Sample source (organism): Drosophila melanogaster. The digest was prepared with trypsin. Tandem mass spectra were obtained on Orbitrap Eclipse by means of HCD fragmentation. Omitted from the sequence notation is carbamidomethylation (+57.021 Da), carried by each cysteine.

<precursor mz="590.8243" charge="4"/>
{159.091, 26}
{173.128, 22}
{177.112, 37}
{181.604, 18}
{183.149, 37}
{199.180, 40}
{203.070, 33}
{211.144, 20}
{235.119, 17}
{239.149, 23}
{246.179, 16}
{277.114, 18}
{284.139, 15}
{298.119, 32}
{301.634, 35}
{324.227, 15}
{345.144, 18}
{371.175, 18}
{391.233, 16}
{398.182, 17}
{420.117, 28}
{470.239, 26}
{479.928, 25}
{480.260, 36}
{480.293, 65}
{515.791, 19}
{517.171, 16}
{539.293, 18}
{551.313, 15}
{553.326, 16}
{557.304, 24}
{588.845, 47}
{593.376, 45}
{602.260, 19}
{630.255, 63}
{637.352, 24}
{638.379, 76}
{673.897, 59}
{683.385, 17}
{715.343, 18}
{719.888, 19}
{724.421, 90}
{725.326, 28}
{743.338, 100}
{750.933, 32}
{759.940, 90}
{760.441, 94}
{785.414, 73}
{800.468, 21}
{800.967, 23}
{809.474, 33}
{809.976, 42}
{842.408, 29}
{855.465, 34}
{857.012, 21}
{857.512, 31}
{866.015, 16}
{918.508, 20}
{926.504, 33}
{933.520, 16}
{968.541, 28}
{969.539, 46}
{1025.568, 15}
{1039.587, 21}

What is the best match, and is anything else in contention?
SGDCPILVATAVAARGLDIPHVK - very strong

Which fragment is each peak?
183.15 -> int PI-CO; 211.14 -> int PI; 235.12 -> int PH; 246.18 -> y(2)+; 324.23 -> int PIL; 371.18 -> int CPI; 420.12 -> b(4)+; 480.29 -> y(4)+; 517.17 -> b(5)+; 553.33 -> y(10)++; 588.85 -> y(11)++; 593.38 -> y(5)+; 602.26 -> a(6)+; 630.26 -> b(6)+; 638.38 -> y(12)++; 673.90 -> y(13)++; 715.34 -> a(7)+; 724.42 -> y(14)++; 725.33 -> b(7)-H2O+; 743.34 -> b(7)+; 750.93 -> y(15)-H2O++; 759.94 -> y(15)++; 760.44 -> y(15)++ isotope; 800.47 -> y(16)-H2O++; 800.97 -> y(16)-NH3++; 809.47 -> y(16)++; 809.98 -> y(16)++ isotope; 842.41 -> b(8)+; 857.01 -> y(17)-H2O++; 857.51 -> y(17)-H2O++ isotope; 866.02 -> y(17)++

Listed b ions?
b4, b5, b6, b7 and b8.

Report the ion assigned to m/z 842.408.
m/z 842.408 corresponds to b(8)+, i.e. the first 8 residues (SGDCPILV), charge 1+.